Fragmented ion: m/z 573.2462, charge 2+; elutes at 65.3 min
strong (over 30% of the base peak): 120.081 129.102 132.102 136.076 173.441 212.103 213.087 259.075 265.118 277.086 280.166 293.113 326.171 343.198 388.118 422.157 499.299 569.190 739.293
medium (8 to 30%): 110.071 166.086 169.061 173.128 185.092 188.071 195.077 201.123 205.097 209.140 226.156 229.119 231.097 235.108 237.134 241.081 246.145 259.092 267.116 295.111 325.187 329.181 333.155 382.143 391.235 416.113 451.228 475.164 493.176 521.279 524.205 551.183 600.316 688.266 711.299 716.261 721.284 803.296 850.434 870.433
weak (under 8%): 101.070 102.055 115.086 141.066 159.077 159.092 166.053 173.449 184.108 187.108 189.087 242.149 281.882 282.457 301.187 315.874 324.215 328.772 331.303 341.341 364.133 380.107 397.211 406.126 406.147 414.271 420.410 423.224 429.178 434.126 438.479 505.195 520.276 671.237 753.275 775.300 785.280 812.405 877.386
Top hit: YEEM[Oxidation]FSPNI
Estimated probability: 0.99
PTMs: oxidation on M4 | Elemental formula: C51H72N10O18S | Precursor mass error: +2.8 ppm | From protein: G2/mitotic-specific cyclin-B2 (CCNB2, O95067) | Position in protein: 222-230 | Taxon: Homo sapiens
Peak assignments: 132.102 -> y1, 246.145 -> y2, 343.198 -> y3, 293.113 -> b2, 422.157 -> b3, 569.190 -> b4, 716.261 -> b5, 803.296 -> b6, 229.119 -> y2-NH3, 325.187 -> y3-H2O, 326.171 -> y3-NH3, 505.195 -> b4-CH4SO, 551.183 -> b4-H2O, 739.293 -> b6-CH4SO, 785.280 -> b6-H2O, 265.118 -> a2, 688.266 -> a5, 775.300 -> a6, 364.133 -> M[Oxidation]FS-H2O internal, 382.143 -> M[Oxidation]FS internal, 388.118 -> EEM[Oxidation]-H2O internal, 406.126 -> EEM[Oxidation] internal, 102.055 -> immonium E, 120.081 -> immonium F, 136.076 -> immonium Y

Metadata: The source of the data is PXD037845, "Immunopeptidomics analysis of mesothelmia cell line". This one is from Homo sapiens. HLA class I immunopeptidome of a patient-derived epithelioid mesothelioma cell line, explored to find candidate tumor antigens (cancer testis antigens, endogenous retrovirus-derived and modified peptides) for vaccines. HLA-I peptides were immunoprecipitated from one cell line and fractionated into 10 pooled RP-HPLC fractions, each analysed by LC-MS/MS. Digestion protocol: none (no protease). The peptides were measured on Orbitrap Fusion.